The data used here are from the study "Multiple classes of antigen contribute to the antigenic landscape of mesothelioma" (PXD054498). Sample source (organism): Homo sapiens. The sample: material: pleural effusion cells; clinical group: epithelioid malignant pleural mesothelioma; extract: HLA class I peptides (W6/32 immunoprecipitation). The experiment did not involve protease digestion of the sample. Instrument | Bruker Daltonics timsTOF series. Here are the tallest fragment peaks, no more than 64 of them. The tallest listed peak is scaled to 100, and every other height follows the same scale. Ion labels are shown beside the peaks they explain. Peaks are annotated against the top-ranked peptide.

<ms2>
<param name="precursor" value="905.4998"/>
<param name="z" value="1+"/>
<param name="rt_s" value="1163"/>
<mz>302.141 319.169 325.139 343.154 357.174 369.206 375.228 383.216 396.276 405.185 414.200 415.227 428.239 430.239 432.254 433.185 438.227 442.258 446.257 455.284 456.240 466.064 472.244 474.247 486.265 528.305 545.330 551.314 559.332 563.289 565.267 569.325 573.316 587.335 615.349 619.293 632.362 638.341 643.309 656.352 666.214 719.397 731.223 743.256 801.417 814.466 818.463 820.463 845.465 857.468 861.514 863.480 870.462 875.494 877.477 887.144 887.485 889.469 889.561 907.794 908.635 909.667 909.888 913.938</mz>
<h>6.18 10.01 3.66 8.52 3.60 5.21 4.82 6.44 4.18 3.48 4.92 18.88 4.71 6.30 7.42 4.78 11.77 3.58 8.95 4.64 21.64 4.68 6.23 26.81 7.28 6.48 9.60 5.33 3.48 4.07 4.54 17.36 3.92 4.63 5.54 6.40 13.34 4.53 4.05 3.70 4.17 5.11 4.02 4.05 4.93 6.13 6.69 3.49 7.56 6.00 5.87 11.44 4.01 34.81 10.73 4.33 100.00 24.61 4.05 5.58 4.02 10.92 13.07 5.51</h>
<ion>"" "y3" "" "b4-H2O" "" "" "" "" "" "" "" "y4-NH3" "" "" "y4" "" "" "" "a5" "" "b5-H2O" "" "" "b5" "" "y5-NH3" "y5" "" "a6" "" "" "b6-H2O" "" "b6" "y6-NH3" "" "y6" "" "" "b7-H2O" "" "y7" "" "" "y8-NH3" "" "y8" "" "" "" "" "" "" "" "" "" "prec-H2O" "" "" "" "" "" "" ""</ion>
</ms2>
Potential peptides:
1. SVSSLISGR (99%)
Mods: none
Elemental formula: C37H68N12O14
Intensity explained: 48%
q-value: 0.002
Observed mass: 904.493 Da